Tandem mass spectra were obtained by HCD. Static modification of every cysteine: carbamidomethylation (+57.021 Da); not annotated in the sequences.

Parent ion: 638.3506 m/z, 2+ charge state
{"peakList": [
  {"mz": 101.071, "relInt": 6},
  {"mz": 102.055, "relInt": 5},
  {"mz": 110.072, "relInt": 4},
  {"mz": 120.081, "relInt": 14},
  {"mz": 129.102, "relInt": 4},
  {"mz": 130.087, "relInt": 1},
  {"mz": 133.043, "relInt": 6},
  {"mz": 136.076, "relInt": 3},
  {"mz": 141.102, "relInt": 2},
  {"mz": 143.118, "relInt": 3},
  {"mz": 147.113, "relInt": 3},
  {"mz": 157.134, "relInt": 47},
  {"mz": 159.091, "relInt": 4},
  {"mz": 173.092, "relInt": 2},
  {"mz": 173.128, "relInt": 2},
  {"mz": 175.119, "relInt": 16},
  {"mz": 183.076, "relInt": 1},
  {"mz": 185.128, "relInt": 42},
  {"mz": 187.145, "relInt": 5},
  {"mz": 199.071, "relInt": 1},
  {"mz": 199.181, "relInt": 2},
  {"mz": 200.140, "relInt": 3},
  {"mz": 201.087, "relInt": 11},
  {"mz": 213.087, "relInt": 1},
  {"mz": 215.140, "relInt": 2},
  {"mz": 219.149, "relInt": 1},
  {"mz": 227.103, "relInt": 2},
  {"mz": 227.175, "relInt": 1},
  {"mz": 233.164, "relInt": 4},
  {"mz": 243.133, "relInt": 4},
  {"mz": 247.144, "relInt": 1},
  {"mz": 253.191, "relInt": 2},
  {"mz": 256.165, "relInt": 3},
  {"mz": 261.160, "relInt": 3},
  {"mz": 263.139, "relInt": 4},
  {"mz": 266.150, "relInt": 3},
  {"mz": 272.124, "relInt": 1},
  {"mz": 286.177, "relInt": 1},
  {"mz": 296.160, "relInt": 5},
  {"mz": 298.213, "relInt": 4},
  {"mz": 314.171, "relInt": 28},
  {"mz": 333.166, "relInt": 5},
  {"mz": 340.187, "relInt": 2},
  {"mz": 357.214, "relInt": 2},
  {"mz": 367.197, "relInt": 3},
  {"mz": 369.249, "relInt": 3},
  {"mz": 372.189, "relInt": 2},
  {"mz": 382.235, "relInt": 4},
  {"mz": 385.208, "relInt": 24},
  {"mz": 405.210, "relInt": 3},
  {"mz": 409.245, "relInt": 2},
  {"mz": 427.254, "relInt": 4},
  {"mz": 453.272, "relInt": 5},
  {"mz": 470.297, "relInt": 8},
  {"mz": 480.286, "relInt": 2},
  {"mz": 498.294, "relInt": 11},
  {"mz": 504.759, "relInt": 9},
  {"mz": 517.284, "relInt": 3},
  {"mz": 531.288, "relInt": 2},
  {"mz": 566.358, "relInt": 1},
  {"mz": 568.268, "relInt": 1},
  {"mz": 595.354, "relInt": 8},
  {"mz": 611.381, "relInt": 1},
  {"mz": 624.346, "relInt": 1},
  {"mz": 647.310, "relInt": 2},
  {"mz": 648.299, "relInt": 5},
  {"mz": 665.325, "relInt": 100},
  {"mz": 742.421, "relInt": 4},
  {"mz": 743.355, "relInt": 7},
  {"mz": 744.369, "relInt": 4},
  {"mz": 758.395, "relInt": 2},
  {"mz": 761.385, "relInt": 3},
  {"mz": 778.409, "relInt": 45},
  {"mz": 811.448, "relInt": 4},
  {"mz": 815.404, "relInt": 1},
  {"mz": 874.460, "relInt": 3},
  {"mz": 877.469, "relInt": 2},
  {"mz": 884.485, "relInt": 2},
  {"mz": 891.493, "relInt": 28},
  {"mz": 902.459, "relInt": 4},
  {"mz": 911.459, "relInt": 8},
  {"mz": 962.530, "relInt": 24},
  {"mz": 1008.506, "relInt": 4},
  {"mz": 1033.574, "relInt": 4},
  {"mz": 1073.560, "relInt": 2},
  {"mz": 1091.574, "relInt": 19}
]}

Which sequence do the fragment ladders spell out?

The 2+ precursor at m/z 638.3506 corresponds to a neutral mass of 1274.687 Da.

y ions, from the C-terminus, starting at water plus a proton (19.018):
y1 175.119: +156.101 = R
y3 405.210: +230.091 = perhaps E + T, or M + V (order unknown)
y4 568.268: +163.058 = Y
y5 665.325: +97.057 = P
y6 778.409: +113.084 = L/I
y7 891.493: +113.084 = L/I
y8 962.530: +71.037 = A
y9 1091.574: +129.044 = E
How far from the last y ion to MH+? 184.12 = perhaps A + L/I (order unknown)

Reading from the N-terminal end, the b series starts at a proton (1.007):
b2 185.128: +184.121 = perhaps A + L/I (order unknown)
b3 314.171: +129.043 = E
b4 385.208: +71.037 = A
b5 498.294: +113.086 = L/I
b6 611.381: +113.087 = L/I

The steps fix [184.121 Da]EALLPY[230.091 Da]R, where a mass stands for residues that they leave open. Read L as L or I.

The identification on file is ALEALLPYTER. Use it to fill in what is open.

- AL: calculated 184.121, observed 184.121
- TE: calculated 230.090, observed 230.091
Calculated mass 1274.687 Da; observed 1274.687 Da.

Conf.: 0.99
Marked peaks:
* 102.055 = immonium E
* 136.076 = immonium Y
* 157.134 = a2
* 173.092 = int. EA-CO
* 175.119 = y1
* 183.076 = int. EA-H2O
* 185.128 = b2
* 199.181 = int. LL-CO
* 201.087 = int. EA
* 215.140 = int. LE-CO
* 227.175 = int. LL
* 243.133 = int. LE
* 286.177 = a3
* 296.160 = b3-H2O
* 298.213 = int. ALL
* 314.171 = b3
* 333.166 = y5^2
* 357.214 = a4
* 367.197 = b4-H2O
* 385.208 = b4
* 405.210 = y3
* 427.254 = int. LEAL
* 470.297 = a5
* 480.286 = b5-H2O
* 498.294 = b5
* 568.268 = y4
* 611.381 = b6
* 647.310 = y5-H2O
* 648.299 = y5-NH3
* 665.325 = y5
* 761.385 = y6-NH3
* 778.409 = y6
* 874.460 = y7-NH3
* 891.493 = y7
* 962.530 = y8
* 1073.560 = y9-H2O
* 1091.574 = y9